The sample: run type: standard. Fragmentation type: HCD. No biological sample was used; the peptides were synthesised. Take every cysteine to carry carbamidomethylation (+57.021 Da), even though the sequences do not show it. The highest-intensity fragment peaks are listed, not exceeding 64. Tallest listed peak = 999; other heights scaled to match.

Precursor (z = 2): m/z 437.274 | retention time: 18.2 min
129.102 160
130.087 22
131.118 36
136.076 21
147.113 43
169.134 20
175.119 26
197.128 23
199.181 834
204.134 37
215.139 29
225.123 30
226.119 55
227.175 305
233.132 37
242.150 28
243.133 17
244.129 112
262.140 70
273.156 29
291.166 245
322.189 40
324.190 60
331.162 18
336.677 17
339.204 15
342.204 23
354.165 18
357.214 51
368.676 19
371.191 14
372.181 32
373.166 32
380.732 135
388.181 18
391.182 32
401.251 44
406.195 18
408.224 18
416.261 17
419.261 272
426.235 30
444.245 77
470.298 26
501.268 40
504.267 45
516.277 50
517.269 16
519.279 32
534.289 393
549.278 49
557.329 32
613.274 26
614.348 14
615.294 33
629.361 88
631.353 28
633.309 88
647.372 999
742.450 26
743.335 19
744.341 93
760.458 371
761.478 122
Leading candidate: ILIDKSGK 99%
Modified residues: none; Chemical formula: C39H72N10O12; Monoisotopic mass: 872.5331 Da; Bonds covered: 7 of 7; Neutral mass: 872.533 Da
Identified fragments:
129.102 160 y1-18
130.087 22 y1-17
131.118 36 unknown
136.076 21 unknown
147.113 43 y1
169.134 20 unknown
175.119 26 unknown
197.128 23 unknown
199.181 834 a2
204.134 37 y2
215.139 29 unknown
225.123 30 unknown
226.119 55 unknown
227.175 305 b2
233.132 37 unknown
242.150 28 unknown
243.133 17 unknown
244.129 112 int DK
262.140 70 unknown
273.156 29 y3-18
291.166 245 y3
322.189 40 unknown
324.190 60 y6(2+)
331.162 18 int DKS
336.677 17 unknown
339.204 15 unknown
342.204 23 int LID
354.165 18 unknown
357.214 51 int IDK
368.676 19 unknown
371.191 14 unknown
372.181 32 unknown
373.166 32 unknown
380.732 135 y7(2+)
388.181 18 int DKSG
391.182 32 unknown
401.251 44 y4-18
406.195 18 unknown
408.224 18 unknown
416.261 17 unknown
419.261 272 y4
426.235 30 unknown
444.245 77 int IDKS
470.298 26 int LIDK
501.268 40 unknown
504.267 45 unknown
516.277 50 y5-18
517.269 16 unknown
519.279 32 unknown
534.289 393 y5
549.278 49 unknown
557.329 32 unknown
613.274 26 unknown
614.348 14 unknown
615.294 33 unknown
629.361 88 y6-18
631.353 28 unknown
633.309 88 unknown
647.372 999 y6
742.450 26 y7-18
743.335 19 unknown
744.341 93 unknown
760.458 371 y7
761.478 122 unknown